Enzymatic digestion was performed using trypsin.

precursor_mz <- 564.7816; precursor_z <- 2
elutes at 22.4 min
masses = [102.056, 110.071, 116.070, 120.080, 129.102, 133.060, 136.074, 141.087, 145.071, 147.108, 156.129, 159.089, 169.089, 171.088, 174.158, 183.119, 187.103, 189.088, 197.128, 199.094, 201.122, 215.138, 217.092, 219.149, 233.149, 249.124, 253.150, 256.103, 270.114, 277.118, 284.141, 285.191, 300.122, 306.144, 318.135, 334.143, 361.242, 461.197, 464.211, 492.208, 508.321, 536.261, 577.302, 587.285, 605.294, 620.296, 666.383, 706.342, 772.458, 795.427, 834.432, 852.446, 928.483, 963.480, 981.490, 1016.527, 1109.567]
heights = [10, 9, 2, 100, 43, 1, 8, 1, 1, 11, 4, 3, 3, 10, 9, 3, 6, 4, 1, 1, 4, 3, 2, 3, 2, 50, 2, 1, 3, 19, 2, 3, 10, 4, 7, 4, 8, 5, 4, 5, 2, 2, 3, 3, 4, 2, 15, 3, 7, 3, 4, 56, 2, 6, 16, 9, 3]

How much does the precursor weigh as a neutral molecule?
1127.549 Da; that is (m/z − 1.00728) times 2.

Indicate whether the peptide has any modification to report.
Modifications to report: none.

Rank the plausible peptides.
FEGETGFITK
Assignment confidence: 99%
Runners-up: nothing close

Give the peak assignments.
  361.242 y3
  666.383 y6
  795.427 y7
  852.446 y8
  981.490 y9
  277.118 b2
  334.143 b3
  129.102 y1-H2O
  834.432 y8-H2O
  963.480 y9-H2O
  249.124 a2
  306.144 a3
  197.128 int. IT-H2O
  215.138 int. IT
  102.056 E immonium
  120.080 F immonium

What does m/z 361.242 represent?
The m/z 361.242 peak is y3, meaning the last 3 residues (ITK), charge 1+.

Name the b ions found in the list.
b2 and b3.

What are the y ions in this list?
y3, y6, y7, y8 and y9.

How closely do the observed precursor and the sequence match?
The mass error is -1.1 ppm, as the calculated m/z is 564.7822.